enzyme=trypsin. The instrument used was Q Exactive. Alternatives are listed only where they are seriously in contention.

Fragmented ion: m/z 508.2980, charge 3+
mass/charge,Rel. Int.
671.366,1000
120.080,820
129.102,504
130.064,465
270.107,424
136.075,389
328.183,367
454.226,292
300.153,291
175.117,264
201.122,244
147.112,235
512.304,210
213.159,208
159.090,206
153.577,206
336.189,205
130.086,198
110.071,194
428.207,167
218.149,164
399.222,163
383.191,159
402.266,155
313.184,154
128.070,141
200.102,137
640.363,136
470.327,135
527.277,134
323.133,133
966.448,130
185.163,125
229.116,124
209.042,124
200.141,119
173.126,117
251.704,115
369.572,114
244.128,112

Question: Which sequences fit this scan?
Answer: IVDLAQVLPGDLAAK (prob. 0.99)

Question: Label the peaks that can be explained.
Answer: 147.11: y1+, 218.15: y2+, 402.27: y4+, 671.37: y7+, 336.19: y7++, 213.16: b2+, 328.18: b3+, 512.30: b5+, 640.36: b6+, 129.10: y1-H2O+, 130.09: y1-NH3+, 201.12: y2-NH3+, 185.16: a2+, 270.11: internal PGD, 300.15: internal DLA, 313.18: internal LAQ, 383.19: internal LPGD, 399.22: internal VDLA, 454.23: internal PGDLA

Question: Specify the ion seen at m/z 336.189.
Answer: That's y7++ at m/z 336.189, in other words the last 7 residues (PGDLAAK), charge 2+.

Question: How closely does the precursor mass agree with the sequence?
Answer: Referenced to the computed m/z of 508.2995, the error is -2.9 ppm.

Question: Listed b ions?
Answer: b2, b3, b5 and b6.